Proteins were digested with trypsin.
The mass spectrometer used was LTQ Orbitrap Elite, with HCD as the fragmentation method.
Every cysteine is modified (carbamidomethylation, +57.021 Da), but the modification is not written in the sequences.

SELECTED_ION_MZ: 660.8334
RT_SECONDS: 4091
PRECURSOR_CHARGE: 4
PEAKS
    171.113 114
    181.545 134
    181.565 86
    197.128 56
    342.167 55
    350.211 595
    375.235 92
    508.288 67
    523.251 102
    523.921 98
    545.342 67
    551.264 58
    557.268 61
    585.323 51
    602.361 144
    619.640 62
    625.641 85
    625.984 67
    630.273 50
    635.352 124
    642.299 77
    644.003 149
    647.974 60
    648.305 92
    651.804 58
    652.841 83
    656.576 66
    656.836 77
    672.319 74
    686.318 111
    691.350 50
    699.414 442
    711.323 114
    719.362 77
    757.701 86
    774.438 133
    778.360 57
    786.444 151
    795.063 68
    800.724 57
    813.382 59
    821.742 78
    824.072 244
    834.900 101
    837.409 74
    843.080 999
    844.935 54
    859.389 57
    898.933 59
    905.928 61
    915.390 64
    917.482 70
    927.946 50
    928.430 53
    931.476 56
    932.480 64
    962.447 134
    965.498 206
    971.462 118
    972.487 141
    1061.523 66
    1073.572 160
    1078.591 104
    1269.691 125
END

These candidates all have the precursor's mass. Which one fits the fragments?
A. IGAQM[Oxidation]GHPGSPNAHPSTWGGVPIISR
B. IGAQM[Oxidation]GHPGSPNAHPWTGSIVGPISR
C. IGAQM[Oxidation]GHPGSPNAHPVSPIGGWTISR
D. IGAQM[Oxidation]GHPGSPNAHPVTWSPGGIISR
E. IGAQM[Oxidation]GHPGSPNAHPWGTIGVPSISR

D (IGAQM[Oxidation]GHPGSPNAHPVTWSPGGIISR).

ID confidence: 99%
Marked peaks:
375.235,y3
545.342,y5
602.361,y6
699.414,y7
350.211,y7²⁺
786.444,y8
1073.572,y10
1269.691,y12
635.352,y12²⁺
965.498,y19²⁺
644.003,y19³⁺
757.701,y22³⁺
824.072,y24³⁺
843.080,y25³⁺
171.113,b2
711.323,b7
686.318,b14²⁺
523.251,b16³⁺
834.900,b17²⁺
927.946,b18²⁺
971.462,b19²⁺
647.974,b19³⁺
962.447,b19-H2O²⁺
656.576,precursor-NH3⁴⁺
197.128,internal PV
648.305,b19³⁺ M+1